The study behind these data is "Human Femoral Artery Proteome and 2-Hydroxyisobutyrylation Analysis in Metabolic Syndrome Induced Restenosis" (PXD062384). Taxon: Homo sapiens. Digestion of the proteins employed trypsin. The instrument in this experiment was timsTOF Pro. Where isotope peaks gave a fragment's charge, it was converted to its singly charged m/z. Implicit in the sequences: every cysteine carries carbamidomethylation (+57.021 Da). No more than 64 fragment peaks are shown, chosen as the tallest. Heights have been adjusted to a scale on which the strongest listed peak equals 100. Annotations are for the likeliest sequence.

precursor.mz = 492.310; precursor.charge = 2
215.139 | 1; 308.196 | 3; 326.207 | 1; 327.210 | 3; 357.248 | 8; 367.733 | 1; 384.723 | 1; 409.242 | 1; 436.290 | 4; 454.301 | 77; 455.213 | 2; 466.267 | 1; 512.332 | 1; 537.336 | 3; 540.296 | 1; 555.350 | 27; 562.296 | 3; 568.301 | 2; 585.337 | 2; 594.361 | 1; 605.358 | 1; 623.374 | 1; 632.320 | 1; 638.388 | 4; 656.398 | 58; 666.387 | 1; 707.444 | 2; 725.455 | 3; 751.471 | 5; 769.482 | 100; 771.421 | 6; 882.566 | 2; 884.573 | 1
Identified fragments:
357.248: y3 +PLK
454.301: y4 +P
555.350: y5 +T
656.398: y6 +T
769.482: y7 +I
882.566: y8 +I
215.139: b2 +TI
436.290: y4-H2O
537.336: y5-H2O
638.388: y6-H2O
751.471: y7-H2O
308.196: internal PPL
409.242: internal TPPL
Likeliest peptide: TIITTPPLK
Estimated probability: 0.99
Modifications: none | Calculated monoisotopic mass: 982.6063 Da | Share of listed intensity explained: 89% | Species: Homo sapiens | Measured neutral mass: 982.605 Da | Specificity: one end was not made by the enzyme